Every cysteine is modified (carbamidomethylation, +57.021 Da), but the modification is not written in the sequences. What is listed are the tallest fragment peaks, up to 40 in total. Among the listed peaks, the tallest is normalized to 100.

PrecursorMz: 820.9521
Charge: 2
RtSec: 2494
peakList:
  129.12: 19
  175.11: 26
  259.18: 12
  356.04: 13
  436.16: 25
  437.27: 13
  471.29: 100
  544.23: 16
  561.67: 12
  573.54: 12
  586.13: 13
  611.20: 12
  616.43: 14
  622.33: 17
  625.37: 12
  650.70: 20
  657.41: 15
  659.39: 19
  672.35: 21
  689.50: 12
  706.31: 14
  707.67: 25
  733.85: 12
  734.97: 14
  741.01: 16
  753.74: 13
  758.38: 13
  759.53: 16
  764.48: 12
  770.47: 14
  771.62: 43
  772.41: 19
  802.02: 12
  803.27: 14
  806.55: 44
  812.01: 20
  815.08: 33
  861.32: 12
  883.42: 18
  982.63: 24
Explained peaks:
y1: 175.11
y4: 471.29
y6: 657.41
y7: 770.47
y8: 883.42
y9: 982.63
b6: 659.39
b7: 758.38
parent-H2O++: 812.01
Rank 1: TKTEQAVLIADPAQR
Estimated probability: 98%
Alternatives: n/a
Modifications: none; Elemental formula: C70H121N21O24; Matched intensity: 31%; Bonds covered: 6 of 14; Order not shown by the fragments: T1-A6, A10-D11, P12-Q14

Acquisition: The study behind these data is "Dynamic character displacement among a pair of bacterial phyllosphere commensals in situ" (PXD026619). Species in the dataset: Rhizobium sp. Leaf68 and Sphingomonas sp. Leaf257. Enzyme used for proteolysis: trypsin. MS instrument: Orbitrap Fusion | fragmentation: HCD. Expect fragment mass errors of up to 0.5 m/z.